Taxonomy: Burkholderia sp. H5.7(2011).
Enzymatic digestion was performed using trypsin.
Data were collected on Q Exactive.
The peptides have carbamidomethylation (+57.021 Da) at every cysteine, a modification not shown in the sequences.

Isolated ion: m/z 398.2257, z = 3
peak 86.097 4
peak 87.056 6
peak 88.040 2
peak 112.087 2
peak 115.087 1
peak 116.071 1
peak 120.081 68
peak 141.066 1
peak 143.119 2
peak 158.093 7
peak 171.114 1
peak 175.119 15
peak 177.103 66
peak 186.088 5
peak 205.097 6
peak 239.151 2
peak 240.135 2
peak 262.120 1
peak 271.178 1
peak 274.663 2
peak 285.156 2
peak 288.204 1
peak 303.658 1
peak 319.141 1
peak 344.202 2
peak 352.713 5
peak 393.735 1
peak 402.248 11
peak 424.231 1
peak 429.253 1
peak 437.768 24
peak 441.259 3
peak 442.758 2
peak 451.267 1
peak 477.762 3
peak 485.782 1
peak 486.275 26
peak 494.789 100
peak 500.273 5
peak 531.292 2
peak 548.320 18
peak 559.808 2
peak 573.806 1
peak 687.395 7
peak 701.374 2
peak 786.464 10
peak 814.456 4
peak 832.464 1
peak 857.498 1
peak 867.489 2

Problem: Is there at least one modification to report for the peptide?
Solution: None.

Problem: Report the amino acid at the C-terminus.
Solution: Arginine (R)

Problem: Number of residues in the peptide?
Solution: Peptide length = 10 residues.

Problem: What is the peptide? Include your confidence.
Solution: GFNAVRPYLR
Est. probability: 99%

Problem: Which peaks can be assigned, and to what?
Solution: 175.119 is y(1)+, 288.204 is y(2)+, 451.267 is y(3)+, 548.320 is y(4)+, 274.663 is y(4)++, 352.713 is y(5)++, 402.248 is y(6)++, 437.768 is y(7)++, 494.789 is y(8)++, 205.097 is b(2)+, 319.141 is b(3)+, 158.093 is y(1)-NH3+, 271.178 is y(2)-NH3+, 531.292 is y(4)-NH3+, 687.395 is y(5)-NH3+, 344.202 is y(5)-NH3++, 786.464 is y(6)-NH3+, 393.735 is y(6)-NH3++, 857.498 is y(7)-NH3+, 429.253 is y(7)-NH3++, 486.275 is y(8)-NH3++, 559.808 is y(9)-NH3++, 177.103 is a(2)+, 143.119 is int(AV-CO), 171.114 is int(AV), 186.088 is int(NA), 262.120 is int(FN), 285.156 is int(NAV), 441.259 is int(NAVR), 86.097 is immonium L/I, 87.056 is immonium N, 112.087 is immonium R-NH3, 120.081 is immonium F

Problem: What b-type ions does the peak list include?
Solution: b2 and b3.

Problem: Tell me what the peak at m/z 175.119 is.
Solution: Peak m/z 175.119 -> y(1)+: the last residue (R), charge 1+.

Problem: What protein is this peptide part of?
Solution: Thioredoxin domain-containing protein (DM43_2636, A0AA89CDB9, Burkholderia cepacia), residues 196 to 205; it is shared, with other genes numbering 10.

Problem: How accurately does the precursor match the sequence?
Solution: m/z calculated: 398.2244. Resulting error: +3.3 ppm.